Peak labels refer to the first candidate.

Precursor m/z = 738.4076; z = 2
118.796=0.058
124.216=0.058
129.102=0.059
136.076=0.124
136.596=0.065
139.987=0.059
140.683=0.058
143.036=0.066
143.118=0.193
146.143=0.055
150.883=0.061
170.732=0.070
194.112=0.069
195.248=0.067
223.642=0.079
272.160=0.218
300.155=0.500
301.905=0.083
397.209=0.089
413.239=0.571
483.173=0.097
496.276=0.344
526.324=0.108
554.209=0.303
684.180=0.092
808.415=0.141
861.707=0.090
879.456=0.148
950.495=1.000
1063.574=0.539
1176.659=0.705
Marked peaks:
136.076 Y immonium
143.118 a(1)
272.160 a(2)
300.155 b(2)
413.239 b(3)
526.324 b(4)
808.415 y(6)
879.456 y(7)
950.495 y(8)
1063.574 y(9)
1176.659 y(10)
Best hit: (cam)-LELLAAYEEVIR (long shot) or LE(cam)LLAAYEEVIR (long shot)

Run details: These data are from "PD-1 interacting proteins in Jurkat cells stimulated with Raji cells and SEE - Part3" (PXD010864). The sample was prepared from Homo sapiens. Affinity purification-mass spectrometry of Twin-Strep-tagged PD-1 expressed in Jurkat T cells to define the PD-1 interactome after contact with Raji B cells, with or without PD-L1 and the superantigen SEE. Cells were lysed before or 2 and 5 min after contact, with untagged PD-1 Jurkat cells as specificity controls, in three biological replicates. The runs here are peak lists from data-dependent runs used for spectral library building. Recorded for this sample: strain: Jurkat T cells with Raji B cells; material: cell lysate; extract: Strep-Tactin affinity purification of PD-1 complexes. Proteolysis: trypsin. Instrument of acquisition: Orbitrap Fusion Lumos. Charge deconvolution was applied to those fragments whose charge was readable.